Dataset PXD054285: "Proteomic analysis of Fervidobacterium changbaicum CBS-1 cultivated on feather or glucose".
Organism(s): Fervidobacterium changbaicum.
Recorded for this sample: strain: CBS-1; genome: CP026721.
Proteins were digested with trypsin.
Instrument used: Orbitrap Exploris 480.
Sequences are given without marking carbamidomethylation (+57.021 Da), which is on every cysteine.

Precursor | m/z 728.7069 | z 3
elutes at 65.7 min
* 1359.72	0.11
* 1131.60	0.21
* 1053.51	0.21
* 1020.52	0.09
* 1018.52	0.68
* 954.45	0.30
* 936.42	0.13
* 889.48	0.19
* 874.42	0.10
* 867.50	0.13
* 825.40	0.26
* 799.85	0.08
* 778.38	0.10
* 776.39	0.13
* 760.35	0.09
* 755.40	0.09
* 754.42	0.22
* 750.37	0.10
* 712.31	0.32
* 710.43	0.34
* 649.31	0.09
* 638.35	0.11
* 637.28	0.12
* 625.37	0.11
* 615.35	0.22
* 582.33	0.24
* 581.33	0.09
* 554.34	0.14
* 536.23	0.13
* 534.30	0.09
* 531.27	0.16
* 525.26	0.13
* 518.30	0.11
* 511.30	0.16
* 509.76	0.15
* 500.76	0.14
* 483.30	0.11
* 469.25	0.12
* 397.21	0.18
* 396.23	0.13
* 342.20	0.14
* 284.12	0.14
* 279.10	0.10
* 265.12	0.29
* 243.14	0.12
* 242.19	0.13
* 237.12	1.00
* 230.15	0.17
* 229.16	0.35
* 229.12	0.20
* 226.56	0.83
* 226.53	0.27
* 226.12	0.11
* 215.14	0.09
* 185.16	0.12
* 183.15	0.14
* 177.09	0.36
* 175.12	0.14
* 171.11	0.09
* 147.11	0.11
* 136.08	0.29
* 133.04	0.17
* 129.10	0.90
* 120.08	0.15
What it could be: {"TYTKPQGIEIVEIKYDETG": 0.99}
Molecular formula: C98H154N22O34 | Backbone bonds with an ion: 9 of 18 | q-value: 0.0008 | Organism: Fervidobacterium changbaicum | Termini: one end was not made by the enzyme
Peaks accounted for:
mz,ion
136.08,imm(Y)
177.09,y2
237.12,a2
265.12,b2
342.20,internal EIV
396.23,internal PQGI
500.76,b9-H2O^2
509.76,b9^2
525.26,internal PQGIE
534.30,internal EIKY
536.23,internal KYDE
638.35,internal PQGIEI
712.31,y6
776.39,b7
825.40,y7
889.48,b8
936.42,y8-H2O
954.45,y8
1018.52,b9
1053.51,y9
1131.60,b10
1359.72,b12